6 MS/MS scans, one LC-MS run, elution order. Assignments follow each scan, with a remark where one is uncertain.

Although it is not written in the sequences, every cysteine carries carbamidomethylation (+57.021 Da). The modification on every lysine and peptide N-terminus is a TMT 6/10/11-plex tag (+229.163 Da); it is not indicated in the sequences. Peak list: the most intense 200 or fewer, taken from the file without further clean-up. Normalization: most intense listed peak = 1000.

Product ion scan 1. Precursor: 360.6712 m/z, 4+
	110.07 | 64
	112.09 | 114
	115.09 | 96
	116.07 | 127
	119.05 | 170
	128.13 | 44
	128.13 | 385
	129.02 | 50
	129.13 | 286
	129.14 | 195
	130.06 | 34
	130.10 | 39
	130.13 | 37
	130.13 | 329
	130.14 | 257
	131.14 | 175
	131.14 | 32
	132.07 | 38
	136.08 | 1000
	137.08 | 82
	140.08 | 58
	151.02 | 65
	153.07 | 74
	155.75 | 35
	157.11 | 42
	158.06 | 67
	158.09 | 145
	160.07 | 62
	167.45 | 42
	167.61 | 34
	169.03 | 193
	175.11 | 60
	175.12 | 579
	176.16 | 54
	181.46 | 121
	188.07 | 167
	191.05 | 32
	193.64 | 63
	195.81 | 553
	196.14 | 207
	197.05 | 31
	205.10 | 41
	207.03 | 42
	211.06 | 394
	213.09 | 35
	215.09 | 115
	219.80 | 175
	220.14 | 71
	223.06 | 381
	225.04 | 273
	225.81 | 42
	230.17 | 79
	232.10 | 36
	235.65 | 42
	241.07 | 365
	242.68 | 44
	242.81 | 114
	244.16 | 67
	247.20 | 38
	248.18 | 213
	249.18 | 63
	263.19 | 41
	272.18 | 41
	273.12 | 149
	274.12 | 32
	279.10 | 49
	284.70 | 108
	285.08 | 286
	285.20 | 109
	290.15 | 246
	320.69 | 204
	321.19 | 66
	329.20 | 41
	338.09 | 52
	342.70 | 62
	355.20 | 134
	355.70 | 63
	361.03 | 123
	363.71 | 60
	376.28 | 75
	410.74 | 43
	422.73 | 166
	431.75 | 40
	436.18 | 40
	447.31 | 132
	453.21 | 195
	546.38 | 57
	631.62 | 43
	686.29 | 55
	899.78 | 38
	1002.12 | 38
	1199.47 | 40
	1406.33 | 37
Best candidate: RRDS[+79.9663]YYDR
How sure: 0.95
PTMs: phosphorylation on S4
Annotated peaks:
175.12  y1
290.15  y2
453.21  y3
193.64  b1++
181.46  b2+++
329.20  b3++
219.80  b3+++
157.11  y1-H2O
158.09  y1-NH3
273.12  y2-NH3
436.18  y3-NH3
320.69  b3-NH3++
363.71  b4-H3PO4++
112.09  imm R-NH3
136.08  imm Y
230.17  cleaved tag
128.13  reporter ion
128.13  reporter ion
129.13  reporter ion
129.14  reporter ion
130.13  reporter ion
130.13  reporter ion
130.14  reporter ion
131.14  reporter ion
131.14  reporter ion
137.08  imm Y iso1
220.14  b3+++ iso1
274.12  y2-NH3 iso1
321.19  b3-NH3++ iso1

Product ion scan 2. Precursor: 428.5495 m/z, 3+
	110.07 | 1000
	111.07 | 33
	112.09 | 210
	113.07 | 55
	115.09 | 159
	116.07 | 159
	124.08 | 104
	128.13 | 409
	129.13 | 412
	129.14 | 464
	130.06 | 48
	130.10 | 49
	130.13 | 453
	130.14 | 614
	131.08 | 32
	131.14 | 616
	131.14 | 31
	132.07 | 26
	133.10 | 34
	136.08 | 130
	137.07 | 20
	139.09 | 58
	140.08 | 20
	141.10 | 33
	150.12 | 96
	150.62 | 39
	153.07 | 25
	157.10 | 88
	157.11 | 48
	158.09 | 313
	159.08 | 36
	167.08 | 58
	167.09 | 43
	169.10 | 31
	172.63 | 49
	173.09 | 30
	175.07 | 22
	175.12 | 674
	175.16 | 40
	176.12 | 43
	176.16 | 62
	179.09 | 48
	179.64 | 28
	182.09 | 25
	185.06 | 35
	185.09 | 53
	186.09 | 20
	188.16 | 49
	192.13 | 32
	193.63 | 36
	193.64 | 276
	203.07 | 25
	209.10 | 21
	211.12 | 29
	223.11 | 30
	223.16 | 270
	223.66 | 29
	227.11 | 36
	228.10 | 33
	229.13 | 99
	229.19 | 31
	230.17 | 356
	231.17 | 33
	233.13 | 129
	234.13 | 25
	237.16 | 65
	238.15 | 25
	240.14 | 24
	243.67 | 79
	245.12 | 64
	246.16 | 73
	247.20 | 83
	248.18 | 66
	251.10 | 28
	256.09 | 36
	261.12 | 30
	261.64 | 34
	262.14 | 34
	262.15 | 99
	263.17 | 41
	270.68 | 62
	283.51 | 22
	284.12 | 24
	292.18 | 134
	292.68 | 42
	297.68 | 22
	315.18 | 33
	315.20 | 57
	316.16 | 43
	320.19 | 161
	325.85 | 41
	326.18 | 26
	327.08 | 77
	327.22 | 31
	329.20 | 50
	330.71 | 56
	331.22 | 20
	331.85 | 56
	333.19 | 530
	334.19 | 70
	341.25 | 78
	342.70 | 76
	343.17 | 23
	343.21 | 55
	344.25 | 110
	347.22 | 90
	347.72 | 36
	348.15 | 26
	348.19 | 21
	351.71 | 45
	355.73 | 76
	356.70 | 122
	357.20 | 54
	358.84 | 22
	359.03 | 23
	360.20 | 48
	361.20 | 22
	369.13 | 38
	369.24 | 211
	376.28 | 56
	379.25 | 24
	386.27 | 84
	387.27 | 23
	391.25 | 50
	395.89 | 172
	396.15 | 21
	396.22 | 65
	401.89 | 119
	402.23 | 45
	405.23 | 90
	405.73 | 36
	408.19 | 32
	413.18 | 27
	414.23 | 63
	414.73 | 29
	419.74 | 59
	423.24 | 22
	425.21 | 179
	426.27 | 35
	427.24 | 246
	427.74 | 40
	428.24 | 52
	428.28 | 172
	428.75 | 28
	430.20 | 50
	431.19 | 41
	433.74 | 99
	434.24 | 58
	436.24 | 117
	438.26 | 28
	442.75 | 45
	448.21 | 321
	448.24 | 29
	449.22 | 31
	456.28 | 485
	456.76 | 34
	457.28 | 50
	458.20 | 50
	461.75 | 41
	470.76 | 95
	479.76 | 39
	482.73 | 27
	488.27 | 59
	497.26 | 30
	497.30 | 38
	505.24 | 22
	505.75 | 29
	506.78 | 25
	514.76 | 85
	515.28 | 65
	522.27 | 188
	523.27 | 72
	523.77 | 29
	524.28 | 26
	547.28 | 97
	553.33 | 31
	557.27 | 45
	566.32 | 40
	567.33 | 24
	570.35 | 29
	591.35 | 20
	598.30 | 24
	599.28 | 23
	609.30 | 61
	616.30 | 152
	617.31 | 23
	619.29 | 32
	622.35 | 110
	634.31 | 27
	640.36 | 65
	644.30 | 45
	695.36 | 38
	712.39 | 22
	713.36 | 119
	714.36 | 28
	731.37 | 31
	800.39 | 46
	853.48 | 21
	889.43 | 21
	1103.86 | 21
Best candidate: RSPS[+79.9663]VDSAR
How sure: 0.98
PTMs: phosphorylation on S4
Annotated peaks:
175.12  y1
246.16  y2
333.19  y3
448.21  y4
547.28  y5
386.27  b1
193.64  b1++
237.16  b2++
570.35  b3
157.11  y1-H2O
158.09  y1-NH3
229.13  y2-NH3
315.18  y3-H2O
316.16  y3-NH3
430.20  y4-H2O
431.19  y4-NH3
616.30  y6-H3PO4
713.36  y7-H3PO4
800.39  y8-H3PO4
456.28  b2-NH3
553.33  b3-NH3
320.19  b4-H3PO4++
853.48  b6-H3PO4
470.76  b7-H3PO4++
395.89  precursor-H3PO4+++
112.09  imm R-NH3
230.17  cleaved tag
128.13  reporter ion
129.13  reporter ion
129.14  reporter ion
130.13  reporter ion
130.14  reporter ion
131.14  reporter ion
131.14  reporter ion
176.12  y1 iso1
231.17  cleaved tag iso1
334.19  y3 iso1
387.27  b1 iso1
396.22  precursor-H3PO4+++ iso1
449.22  y4 iso1
457.28  b2-NH3 iso1
617.31  y6-H3PO4 iso1
714.36  y7-H3PO4 iso1

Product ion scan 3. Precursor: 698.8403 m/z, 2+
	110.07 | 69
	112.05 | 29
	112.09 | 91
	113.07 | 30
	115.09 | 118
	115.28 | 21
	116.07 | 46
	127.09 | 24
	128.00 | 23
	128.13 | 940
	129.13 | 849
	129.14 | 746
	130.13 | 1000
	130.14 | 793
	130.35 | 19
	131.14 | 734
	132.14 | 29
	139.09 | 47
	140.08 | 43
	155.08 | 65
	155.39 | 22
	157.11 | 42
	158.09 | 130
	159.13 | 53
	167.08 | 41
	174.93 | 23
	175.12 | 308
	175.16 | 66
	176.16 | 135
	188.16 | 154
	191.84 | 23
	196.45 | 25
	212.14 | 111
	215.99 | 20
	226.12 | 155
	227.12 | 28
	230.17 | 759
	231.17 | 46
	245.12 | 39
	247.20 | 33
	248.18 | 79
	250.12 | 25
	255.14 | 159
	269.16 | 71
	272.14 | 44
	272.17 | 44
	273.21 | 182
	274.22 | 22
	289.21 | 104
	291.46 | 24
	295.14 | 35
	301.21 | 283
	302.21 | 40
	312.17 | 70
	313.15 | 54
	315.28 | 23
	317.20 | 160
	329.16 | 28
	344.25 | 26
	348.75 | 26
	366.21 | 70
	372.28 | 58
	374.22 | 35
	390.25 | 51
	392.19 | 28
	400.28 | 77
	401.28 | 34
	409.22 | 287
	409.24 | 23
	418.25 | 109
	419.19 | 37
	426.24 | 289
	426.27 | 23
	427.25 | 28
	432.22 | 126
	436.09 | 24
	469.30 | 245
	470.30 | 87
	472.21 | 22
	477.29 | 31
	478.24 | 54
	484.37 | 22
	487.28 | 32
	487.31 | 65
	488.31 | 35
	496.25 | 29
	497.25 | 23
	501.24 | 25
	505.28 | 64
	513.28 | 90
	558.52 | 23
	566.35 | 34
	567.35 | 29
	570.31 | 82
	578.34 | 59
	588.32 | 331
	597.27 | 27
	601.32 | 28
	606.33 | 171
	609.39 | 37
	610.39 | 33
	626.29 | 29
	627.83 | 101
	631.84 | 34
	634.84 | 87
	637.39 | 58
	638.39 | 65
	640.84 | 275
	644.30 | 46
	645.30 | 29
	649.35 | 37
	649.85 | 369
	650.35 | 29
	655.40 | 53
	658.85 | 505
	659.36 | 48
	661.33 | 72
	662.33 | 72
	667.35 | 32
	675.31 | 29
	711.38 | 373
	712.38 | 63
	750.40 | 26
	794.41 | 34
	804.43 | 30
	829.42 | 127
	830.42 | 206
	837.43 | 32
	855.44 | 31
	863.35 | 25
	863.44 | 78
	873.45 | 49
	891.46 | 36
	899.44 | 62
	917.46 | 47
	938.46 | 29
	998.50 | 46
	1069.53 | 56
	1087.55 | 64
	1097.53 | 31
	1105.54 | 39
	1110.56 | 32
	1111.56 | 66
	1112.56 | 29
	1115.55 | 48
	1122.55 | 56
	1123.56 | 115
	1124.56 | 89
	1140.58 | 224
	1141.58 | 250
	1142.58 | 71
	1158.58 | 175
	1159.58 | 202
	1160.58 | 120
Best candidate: STST[+79.9663]PTSPGPR
How sure: 0.95
PTMs: phosphorylation on T4
Annotated peaks:
175.12  y1
272.17  y2
426.24  y4
513.28  y5
711.38  y7
317.20  b1
418.25  b2
505.28  b3
157.11  y1-H2O
158.09  y1-NH3
255.14  y2-NH3
312.17  y3-NH3
409.22  y4-NH3
496.25  y5-NH3
794.41  y8-H3PO4
487.28  b3-H2O
588.32  b4-H3PO4
873.45  b7-H3PO4
289.21  a1
390.25  a2
477.29  a3
649.85  precursor-H3PO4++
112.09  imm R-NH3
230.17  cleaved tag
128.13  reporter ion
129.13  reporter ion
129.14  reporter ion
130.13  reporter ion
130.14  reporter ion
131.14  reporter ion
132.14  reporter ion iso1
231.17  cleaved tag iso1
427.25  y4 iso1
650.35  precursor-H3PO4++ iso1
712.38  y7 iso1

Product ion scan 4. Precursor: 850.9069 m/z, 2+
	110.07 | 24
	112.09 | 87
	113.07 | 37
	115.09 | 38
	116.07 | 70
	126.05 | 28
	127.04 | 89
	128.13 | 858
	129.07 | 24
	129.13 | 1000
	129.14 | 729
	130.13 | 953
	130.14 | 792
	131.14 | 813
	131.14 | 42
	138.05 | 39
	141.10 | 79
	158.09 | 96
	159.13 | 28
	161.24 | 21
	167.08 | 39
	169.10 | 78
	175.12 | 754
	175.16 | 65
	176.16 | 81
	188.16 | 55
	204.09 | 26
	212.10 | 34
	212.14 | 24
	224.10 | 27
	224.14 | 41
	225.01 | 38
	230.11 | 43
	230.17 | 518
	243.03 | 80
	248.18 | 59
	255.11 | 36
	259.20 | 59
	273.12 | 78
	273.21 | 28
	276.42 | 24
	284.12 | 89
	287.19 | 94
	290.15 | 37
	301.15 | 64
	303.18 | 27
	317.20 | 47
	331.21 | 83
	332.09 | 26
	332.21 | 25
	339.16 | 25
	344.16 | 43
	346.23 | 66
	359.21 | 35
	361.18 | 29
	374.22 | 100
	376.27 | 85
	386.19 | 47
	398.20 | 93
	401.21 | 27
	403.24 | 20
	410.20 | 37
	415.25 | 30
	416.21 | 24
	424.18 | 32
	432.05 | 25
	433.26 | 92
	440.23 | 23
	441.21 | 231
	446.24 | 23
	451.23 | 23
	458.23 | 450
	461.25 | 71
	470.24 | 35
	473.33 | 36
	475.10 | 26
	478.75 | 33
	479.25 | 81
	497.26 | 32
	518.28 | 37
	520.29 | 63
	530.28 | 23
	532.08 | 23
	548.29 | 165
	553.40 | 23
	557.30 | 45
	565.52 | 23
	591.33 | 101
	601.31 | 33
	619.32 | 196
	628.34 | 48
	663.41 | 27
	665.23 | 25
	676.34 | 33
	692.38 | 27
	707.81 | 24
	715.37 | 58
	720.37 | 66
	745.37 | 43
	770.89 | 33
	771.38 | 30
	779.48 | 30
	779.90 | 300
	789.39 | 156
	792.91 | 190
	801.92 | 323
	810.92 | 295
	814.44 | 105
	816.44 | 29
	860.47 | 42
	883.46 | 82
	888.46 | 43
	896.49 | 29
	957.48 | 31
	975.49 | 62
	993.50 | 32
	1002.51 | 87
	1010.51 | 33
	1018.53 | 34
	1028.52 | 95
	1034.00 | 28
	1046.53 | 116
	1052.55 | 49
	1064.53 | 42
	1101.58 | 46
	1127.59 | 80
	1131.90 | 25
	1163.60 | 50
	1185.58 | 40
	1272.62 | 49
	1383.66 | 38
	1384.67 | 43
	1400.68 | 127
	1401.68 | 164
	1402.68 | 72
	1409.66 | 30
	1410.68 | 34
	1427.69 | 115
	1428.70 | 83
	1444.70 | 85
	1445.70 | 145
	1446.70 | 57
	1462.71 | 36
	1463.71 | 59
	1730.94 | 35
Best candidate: GSSSATS[+79.9663]VSAVPADR
How sure: 0.99
PTMs: phosphorylation on S7
Annotated peaks:
175.12  y1
290.15  y2
361.18  y3
458.23  y4
557.30  y5
628.34  y6
715.37  y7
814.44  y8
707.81  y14++
287.19  b1
374.22  b2
461.25  b3
548.29  b4
619.32  b5
720.37  b6
158.09  y1-NH3
273.12  y2-NH3
344.16  y3-NH3
440.23  y4-H2O
441.21  y4-NH3
883.46  y9-H3PO4
530.28  b4-H2O
601.31  b5-H2O
789.39  b7-H3PO4
888.46  b8-H3PO4
975.49  b9-H3PO4
1046.53  b10-H3PO4
259.20  a1
346.23  a2
433.26  a3
520.29  a4
591.33  a5
692.38  a6
801.92  precursor-H3PO4++
141.10  int(PA-CO)
169.10  int(PA)
284.12  int(PAD)
112.09  imm R-NH3
230.17  cleaved tag
128.13  reporter ion
129.13  reporter ion
129.14  reporter ion
130.13  reporter ion
130.14  reporter ion
131.14  reporter ion
131.14  reporter ion

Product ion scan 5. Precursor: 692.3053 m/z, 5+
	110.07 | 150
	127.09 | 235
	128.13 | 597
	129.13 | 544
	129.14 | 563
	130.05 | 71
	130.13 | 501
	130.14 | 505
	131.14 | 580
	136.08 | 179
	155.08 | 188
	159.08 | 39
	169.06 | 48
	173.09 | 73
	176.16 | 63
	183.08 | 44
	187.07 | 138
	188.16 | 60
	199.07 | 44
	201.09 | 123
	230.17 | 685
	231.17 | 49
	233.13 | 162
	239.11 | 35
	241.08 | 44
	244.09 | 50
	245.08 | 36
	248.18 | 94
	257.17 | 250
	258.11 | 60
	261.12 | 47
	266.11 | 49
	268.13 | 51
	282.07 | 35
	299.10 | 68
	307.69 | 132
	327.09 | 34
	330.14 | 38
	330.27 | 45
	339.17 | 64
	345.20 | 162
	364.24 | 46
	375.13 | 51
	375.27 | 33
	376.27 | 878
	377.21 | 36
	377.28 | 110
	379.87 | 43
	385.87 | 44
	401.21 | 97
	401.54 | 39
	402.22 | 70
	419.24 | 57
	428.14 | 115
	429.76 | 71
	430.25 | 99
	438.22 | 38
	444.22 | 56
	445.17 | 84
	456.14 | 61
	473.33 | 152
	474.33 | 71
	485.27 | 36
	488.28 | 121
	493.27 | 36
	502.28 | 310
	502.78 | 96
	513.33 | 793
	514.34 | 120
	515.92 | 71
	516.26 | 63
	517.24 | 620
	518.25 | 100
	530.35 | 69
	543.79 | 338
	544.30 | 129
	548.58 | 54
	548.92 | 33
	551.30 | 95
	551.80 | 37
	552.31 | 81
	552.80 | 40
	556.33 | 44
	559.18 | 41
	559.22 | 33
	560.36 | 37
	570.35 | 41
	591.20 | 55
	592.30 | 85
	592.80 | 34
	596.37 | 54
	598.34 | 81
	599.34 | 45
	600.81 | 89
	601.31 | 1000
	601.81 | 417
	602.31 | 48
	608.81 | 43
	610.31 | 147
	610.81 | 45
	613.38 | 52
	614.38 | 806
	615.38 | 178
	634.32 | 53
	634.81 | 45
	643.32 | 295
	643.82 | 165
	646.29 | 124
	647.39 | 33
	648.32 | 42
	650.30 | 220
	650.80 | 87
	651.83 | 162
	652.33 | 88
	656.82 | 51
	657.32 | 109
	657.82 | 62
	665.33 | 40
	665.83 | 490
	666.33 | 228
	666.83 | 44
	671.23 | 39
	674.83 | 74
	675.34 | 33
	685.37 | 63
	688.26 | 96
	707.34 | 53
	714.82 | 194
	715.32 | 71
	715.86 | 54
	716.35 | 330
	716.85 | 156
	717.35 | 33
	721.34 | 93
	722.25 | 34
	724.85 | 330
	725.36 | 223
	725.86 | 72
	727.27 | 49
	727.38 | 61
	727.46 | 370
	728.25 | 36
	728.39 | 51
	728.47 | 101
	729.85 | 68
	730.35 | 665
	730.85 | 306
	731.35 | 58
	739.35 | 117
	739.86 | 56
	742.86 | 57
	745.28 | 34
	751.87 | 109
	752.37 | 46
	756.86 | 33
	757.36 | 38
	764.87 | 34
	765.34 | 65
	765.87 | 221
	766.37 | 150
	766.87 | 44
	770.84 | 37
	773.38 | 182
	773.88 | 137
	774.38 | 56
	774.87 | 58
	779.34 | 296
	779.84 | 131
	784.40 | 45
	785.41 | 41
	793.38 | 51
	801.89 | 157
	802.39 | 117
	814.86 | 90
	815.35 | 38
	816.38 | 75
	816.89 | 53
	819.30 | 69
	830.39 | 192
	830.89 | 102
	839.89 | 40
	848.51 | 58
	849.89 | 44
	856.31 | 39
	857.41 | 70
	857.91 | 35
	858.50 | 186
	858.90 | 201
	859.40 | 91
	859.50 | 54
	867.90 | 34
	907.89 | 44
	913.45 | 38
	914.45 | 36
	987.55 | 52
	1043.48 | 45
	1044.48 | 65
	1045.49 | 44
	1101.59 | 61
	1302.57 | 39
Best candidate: DGDEKT[+79.9663]DEEAEGPYS[+79.9663]DNEMLTHK
How sure: 0.99
PTMs: phosphorylation on T6 and phosphorylation on S15
Annotated peaks:
376.27  y1
513.33  y2
257.17  y2++
614.38  y3
307.69  y3++
727.46  y4
364.24  y4++
858.50  y5
429.76  y5++
987.55  y6
1101.59  y7
551.30  y7++
608.81  y8++
548.58  y11+++
345.20  b1
402.22  b2
517.24  b3
646.29  b4
502.28  b5++
650.30  b7++
714.82  b8++
779.34  b9++
814.86  b10++
907.89  b12++
596.37  y3-H2O
485.27  y6-H2O++
643.32  y9-H3PO4++
724.85  y10-H3PO4++
773.38  y11-H3PO4++
801.89  y12-H3PO4++
493.27  b5-H2O++
543.79  b6-H3PO4++
601.31  b7-H3PO4++
665.83  b8-H3PO4++
730.35  b9-H3PO4++
765.87  b10-H3PO4++
830.39  b11-H3PO4++
858.90  b12-H3PO4++
127.09  int(GP-CO)
155.08  int(GP)
159.08  int(EG-CO)
169.06  int(EG-H2O)
173.09  int(EA-CO)
183.08  int(EA-H2O)
187.07  int(EG)
201.09  int(EA)
233.13  int(PY-CO)
239.11  int(TH)
244.09  int(NE)
245.08  int(DE)
258.11  int(AEG)
261.12  int(PY)
375.13  int(NEM)
110.07  imm H
136.08  imm Y
230.17  cleaved tag
128.13  reporter ion
129.13  reporter ion
129.14  reporter ion
130.13  reporter ion
130.14  reporter ion
131.14  reporter ion
231.17  cleaved tag iso1
377.28  y1 iso1
502.78  b5++ iso1
514.34  y2 iso1
518.25  b3 iso1
544.30  b6-H3PO4++ iso1
548.92  y11+++ iso1
551.80  y7++ iso1
601.81  b7-H3PO4++ iso1
602.31  b7-H3PO4++ iso2
615.38  y3 iso1
643.82  y9-H3PO4++ iso1
650.80  b7++ iso1
666.33  b8-H3PO4++ iso1
666.83  b8-H3PO4++ iso2
715.32  b8++ iso1
725.36  y10-H3PO4++ iso1
725.86  y10-H3PO4++ iso2
728.47  y4 iso1
730.85  b9-H3PO4++ iso1
731.35  b9-H3PO4++ iso2
766.37  b10-H3PO4++ iso1
766.87  b10-H3PO4++ iso2
773.88  y11-H3PO4++ iso1
774.38  y11-H3PO4++ iso2
779.84  b9++ iso1
802.39  y12-H3PO4++ iso1
815.35  b10++ iso1
830.89  b11-H3PO4++ iso1
859.40  b12-H3PO4++ iso1
859.50  y5 iso1

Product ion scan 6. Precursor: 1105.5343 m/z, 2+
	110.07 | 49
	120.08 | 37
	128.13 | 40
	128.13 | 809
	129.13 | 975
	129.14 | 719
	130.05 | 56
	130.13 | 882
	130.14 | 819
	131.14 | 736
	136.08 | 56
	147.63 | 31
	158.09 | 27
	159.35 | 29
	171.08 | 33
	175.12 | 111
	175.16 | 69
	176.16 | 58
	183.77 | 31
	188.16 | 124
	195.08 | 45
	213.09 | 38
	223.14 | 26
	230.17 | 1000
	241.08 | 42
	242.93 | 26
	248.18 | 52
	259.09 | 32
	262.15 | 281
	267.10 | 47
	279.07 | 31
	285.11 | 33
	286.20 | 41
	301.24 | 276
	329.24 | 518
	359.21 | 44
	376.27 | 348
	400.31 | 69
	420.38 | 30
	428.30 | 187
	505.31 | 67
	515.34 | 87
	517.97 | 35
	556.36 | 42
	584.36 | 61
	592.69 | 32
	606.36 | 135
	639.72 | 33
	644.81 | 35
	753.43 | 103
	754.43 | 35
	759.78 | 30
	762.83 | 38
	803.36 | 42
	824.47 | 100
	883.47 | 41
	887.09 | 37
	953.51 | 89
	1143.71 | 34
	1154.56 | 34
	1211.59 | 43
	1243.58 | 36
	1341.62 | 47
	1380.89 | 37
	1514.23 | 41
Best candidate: VVSS[+79.9663]TSEEEEAFTEK
How sure: 0.60
Could also be: VVSST[+79.9663]SEEEEAFTEK (confidence 0.20); VVSSTS[+79.9663]EEEEAFTEK (confidence 0.15)
Annotated peaks for the leading candidate:
376.27  y1
505.31  y2
606.36  y3
753.43  y4
824.47  y5
953.51  y6
1211.59  y8
329.24  b1
428.30  b2
515.34  b3
584.36  b4-H3PO4
301.24  a1
400.31  a2
241.08  int(EE-H2O)
259.09  int(EE)
120.08  imm F
230.17  cleaved tag
128.13  reporter ion
128.13  reporter ion
129.13  reporter ion
129.14  reporter ion
130.13  reporter ion
130.14  reporter ion
131.14  reporter ion

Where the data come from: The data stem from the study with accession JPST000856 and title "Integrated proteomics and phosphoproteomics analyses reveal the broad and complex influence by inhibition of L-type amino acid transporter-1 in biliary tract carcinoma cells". This one is from Homo sapiens. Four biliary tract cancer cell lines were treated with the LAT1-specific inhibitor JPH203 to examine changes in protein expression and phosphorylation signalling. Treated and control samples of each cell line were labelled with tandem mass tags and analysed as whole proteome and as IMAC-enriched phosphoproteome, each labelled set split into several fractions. The digest was prepared with trypsin. The peptides were measured on Q Exactive.